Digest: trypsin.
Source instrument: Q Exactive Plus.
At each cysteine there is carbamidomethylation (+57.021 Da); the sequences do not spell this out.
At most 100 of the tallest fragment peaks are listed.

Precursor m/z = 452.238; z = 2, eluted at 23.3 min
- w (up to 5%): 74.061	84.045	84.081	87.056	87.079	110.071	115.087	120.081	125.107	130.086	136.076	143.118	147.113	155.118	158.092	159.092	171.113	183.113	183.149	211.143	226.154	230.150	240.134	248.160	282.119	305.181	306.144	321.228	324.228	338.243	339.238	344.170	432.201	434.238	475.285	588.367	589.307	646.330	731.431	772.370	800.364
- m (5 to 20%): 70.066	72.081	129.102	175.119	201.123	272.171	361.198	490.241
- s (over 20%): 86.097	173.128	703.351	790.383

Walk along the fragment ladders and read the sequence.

The precursor, m/z 452.238 with charge state 2+, has neutral mass 902.461 Da.

We read the y series from the C-terminus, starting from water plus a proton (19.018):
y1 175.119: +156.101 = R
y2 361.198: +186.079 = W
y3 490.241: +129.043 = E
y4 589.307: +99.066 = V
y5 646.330: +57.023 = G
y6 703.351: +57.021 = G
y7 790.383: +87.032 = S
Subtract the last y ion from the whole peptide (MH+): 113.09 = L/I

The spectrum matches LSGGVEWR, whose calculated mass is 902.461 Da. The mass differences alone cannot distinguish L from I.

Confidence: very high
Assignments: 86.10 is L/I immonium, 703.35 is y6, 790.38 is y7, 173.13 is a2, 201.12 is b2, 72.08 is V immonium, 361.20 is y2, 175.12 is y1, 490.24 is y3, 646.33 is y5, 183.11 is b2-H2O, 589.31 is y4, 344.17 is y2-NH3, 240.13 is b3-H2O, 772.37 is y7-H2O, 159.09 is W immonium, 84.05 is E-H2O immonium, 230.15 is a3, 158.09 is y1-NH3